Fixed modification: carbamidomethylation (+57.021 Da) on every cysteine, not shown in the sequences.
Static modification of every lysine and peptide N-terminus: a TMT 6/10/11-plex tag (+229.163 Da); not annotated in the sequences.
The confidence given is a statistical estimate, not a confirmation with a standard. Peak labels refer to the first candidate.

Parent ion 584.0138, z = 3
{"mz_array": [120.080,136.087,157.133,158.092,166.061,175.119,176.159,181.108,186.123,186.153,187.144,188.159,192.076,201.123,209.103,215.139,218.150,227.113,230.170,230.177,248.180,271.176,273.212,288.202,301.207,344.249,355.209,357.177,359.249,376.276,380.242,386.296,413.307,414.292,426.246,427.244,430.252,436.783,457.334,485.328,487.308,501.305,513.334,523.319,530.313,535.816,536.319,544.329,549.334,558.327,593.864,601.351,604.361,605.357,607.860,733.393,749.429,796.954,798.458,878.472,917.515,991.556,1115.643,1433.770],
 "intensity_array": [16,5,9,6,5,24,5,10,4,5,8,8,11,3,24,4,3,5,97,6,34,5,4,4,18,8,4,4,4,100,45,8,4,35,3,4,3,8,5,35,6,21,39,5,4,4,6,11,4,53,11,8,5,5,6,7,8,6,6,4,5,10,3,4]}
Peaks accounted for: {"y1 +R": 175.119, "y2 +I": 288.202, "y4 +FT": 536.319, "y6 +NV": 749.429, "y7 +E": 878.472, "y8 +I": 991.556, "b3^2 +GKD": 380.242, "b4^2 +I": 436.783, "b5^2 +E": 501.305, "b6 +N": 1115.643, "b6^2": 558.327, "b7^2 +V": 607.860, "y1-NH3": 158.092, "y2-NH3": 271.176, "y3-H2O^2": 186.123, "internal IEN": 357.177, "F immonium": 120.080, "tag ion": 230.170}
Top candidate: GKDIENVFTIR
Match probability: 99%
Other contenders: none found
Formula: C73[13C]8H134N18[15N]2O22 | Bond coverage: 7 of 10 | Neutral mass: 1749.020 Da | Order not shown by the fragments: G1-D3, F8-T9

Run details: Species sampled: Rattus norvegicus. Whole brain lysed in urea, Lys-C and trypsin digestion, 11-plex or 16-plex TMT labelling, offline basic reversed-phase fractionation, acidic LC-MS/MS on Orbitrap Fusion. Digested with trypsin. These are HCD spectra acquired on Orbitrap Fusion.